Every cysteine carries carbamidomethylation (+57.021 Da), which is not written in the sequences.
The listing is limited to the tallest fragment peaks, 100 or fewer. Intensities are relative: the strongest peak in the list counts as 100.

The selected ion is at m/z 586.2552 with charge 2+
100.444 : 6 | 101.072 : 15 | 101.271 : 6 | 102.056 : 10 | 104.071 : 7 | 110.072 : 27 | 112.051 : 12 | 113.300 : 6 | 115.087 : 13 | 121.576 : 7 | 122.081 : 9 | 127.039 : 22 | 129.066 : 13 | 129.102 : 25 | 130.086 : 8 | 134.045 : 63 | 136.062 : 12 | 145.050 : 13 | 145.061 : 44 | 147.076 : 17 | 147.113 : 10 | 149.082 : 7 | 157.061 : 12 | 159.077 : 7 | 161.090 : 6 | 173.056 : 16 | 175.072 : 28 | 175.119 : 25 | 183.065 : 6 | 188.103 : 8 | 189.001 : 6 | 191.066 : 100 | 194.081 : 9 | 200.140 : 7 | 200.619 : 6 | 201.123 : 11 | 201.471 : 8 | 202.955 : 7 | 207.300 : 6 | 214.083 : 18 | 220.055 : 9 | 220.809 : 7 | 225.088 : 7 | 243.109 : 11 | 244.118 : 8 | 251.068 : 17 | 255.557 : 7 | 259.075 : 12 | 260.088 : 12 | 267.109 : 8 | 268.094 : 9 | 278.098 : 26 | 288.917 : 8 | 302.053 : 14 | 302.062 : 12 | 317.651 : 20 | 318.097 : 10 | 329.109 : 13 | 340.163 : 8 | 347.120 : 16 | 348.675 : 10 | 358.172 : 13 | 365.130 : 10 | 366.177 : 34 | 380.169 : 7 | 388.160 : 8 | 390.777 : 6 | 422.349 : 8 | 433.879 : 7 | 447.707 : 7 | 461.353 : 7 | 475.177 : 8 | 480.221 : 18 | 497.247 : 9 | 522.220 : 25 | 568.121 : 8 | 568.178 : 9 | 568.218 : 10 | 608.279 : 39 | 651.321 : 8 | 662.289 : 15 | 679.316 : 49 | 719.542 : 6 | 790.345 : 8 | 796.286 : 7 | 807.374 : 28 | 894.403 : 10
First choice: DLHNQAQSSGD
Match probability: 0.99
Runners-up: none
PTMs: none
Molecular formula: C45H70N16O21
Theoretical neutral mass: 1170.4901 Da
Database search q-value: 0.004
Protein match: Non-specific lipid-transfer protein 1 (LTP1, P07597)
Protein positions: 59-69
Protein's organism: Hordeum vulgare
Observed mass: 1170.496 Da
What each peak is: imm(Q) 101.072; imm(H) 110.072; y1 134.045; int. SG 145.061; int. SS-CO 147.076; int. SS-H2O 157.061; y2-H2O 173.056; int. SS 175.072; y2 191.066; a2 201.123; int. NQ 243.109; y3-H2O 260.088; y3 278.098; b6++ 340.163; y4-H2O 347.120; y4 365.130; b3 366.177; int. HNQ 380.169; b8++ 447.707; y5-H2O 475.177; b4 480.221; b5 608.279; a6 651.321; b6-NH3 662.289; b6 679.316; b7-NH3 790.345; b7 807.374; b8 894.403

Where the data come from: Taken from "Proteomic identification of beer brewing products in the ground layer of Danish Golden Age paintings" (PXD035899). Canvas samples extracted in GuHCl/TCEP/CAA/Tris at 80°C, LysC then trypsin digestion, C18 stage-tip cleanup; nanoLC C18 77 min gradient, DDA on Q Exactive HF (pilot top12, main top10) or Q Exactive HF-X. Sample details: material: painting ground layer (canvas). Digestion enzyme: trypsin. Run on Q Exactive HF, fragmented with HCD.